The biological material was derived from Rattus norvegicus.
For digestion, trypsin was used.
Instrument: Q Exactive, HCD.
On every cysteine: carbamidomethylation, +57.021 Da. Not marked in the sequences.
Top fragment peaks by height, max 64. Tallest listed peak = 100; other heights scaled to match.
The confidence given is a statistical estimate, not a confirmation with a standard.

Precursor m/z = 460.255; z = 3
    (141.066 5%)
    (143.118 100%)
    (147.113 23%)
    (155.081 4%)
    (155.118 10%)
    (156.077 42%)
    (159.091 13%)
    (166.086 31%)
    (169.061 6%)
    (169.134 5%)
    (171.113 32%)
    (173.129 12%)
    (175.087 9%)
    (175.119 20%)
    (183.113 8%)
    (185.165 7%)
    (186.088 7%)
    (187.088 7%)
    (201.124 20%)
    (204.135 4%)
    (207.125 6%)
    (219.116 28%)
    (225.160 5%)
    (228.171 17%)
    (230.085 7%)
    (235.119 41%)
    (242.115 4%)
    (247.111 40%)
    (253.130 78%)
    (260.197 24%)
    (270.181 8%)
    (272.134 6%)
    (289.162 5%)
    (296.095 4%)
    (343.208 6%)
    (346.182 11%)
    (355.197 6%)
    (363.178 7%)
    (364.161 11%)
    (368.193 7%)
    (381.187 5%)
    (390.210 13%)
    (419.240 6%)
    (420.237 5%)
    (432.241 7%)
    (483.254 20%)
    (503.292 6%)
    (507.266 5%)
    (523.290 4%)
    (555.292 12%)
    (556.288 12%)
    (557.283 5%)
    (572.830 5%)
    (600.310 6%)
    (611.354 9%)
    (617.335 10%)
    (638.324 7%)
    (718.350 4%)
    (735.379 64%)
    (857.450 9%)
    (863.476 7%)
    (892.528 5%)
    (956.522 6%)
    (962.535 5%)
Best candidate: GLVM(+15.99)VKPGSIQPH (prob. 99%)
Mods: oxidation on M4; Chemical formula: C61H103N17O17S; Intensity explained: 66%; Cleavages seen: 9 of 12; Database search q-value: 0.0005; From protein: Elongation factor Tu, mitochondrial (Tufm, P85834); Peptide ends: one end was not made by the enzyme; Residues whose order the peaks leave open: G1-L2, G8-I10
Peak annotations:
    (141.066 5%) none
    (143.118 100%) a2
    (147.113 23%) none
    (155.081 4%) internal PG
    (155.118 10%) none
    (156.077 42%) y1
    (159.091 13%) none
    (166.086 31%) none
    (169.061 6%) none
    (169.134 5%) none
    (171.113 32%) b2
    (173.129 12%) internal SI-CO
    (175.087 9%) none
    (175.119 20%) none
    (183.113 8%) internal SI-H2O
    (185.165 7%) none
    (186.088 7%) none
    (187.088 7%) none
    (201.124 20%) internal SI
    (204.135 4%) none
    (207.125 6%) none
    (219.116 28%) internal VM(+15.99)-CO
    (225.160 5%) none
    (228.171 17%) internal VK
    (230.085 7%) none
    (235.119 41%) y2-H2O
    (242.115 4%) internal PGS
    (247.111 40%) internal VM(+15.99)
    (253.130 78%) y2
    (260.197 24%) none
    (270.181 8%) b3
    (272.134 6%) none
    (289.162 5%) none
    (296.095 4%) none
    (343.208 6%) none
    (346.182 11%) internal VM(+15.99)V
    (355.197 6%) internal PGSI
    (363.178 7%) y3-H2O
    (364.161 11%) y3-NH3
    (368.193 7%) y7^2
    (381.187 5%) y3
    (390.210 13%) none
    (419.240 6%) none
    (420.237 5%) none
    (432.241 7%) y8^2
    (483.254 20%) internal PGSIQ
    (503.292 6%) none
    (507.266 5%) none
    (523.290 4%) y10-CH4SO^2
    (555.292 12%) y10^2
    (556.288 12%) none
    (557.283 5%) none
    (572.830 5%) none
    (600.310 6%) none
    (611.354 9%) none
    (617.335 10%) none
    (638.324 7%) y6
    (718.350 4%) y7-NH3
    (735.379 64%) y7
    (857.450 9%) none
    (863.476 7%) y8
    (892.528 5%) none
    (956.522 6%) none
    (962.535 5%) y9